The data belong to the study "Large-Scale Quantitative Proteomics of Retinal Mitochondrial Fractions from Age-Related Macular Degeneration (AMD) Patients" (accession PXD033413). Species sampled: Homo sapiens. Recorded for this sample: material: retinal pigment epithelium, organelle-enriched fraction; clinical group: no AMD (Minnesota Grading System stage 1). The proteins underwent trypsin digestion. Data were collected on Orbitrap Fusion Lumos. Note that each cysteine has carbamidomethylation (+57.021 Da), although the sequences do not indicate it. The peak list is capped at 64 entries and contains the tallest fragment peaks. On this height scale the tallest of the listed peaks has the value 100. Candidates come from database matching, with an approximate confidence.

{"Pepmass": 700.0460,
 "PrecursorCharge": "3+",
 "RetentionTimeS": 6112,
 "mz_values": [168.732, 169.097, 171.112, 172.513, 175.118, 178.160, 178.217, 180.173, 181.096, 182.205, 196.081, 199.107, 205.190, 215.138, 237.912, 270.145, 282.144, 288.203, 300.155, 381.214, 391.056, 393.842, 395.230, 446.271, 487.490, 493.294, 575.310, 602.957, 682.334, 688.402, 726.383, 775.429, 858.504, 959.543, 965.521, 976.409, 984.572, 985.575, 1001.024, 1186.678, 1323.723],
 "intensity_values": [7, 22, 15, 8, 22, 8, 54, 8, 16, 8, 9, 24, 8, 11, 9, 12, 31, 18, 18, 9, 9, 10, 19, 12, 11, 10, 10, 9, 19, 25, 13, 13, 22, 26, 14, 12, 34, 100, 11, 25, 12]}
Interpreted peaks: y1 (175.118), y4 (446.271), y5 (575.310), y6 (688.402), y8 (858.504), y9 (959.543), y11 (1186.678), y12 (1323.723), y17²⁺ (965.521), y18²⁺ (1001.024), b2 (169.097), b3 (270.145)
Sequences that fit: {"PATTLYQHNLTGILETAVR": "secure"}
Bonds covered: 11 of 18
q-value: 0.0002
From protein: Gamma-tubulin complex component 3 (TUBGCP3, Q96CW5)
Location: 588-606
Species: Homo sapiens
Observed mass: 2097.116 Da
Stretches of unproven order: T4-Q7, N9-L10, G12-I13, T16-V18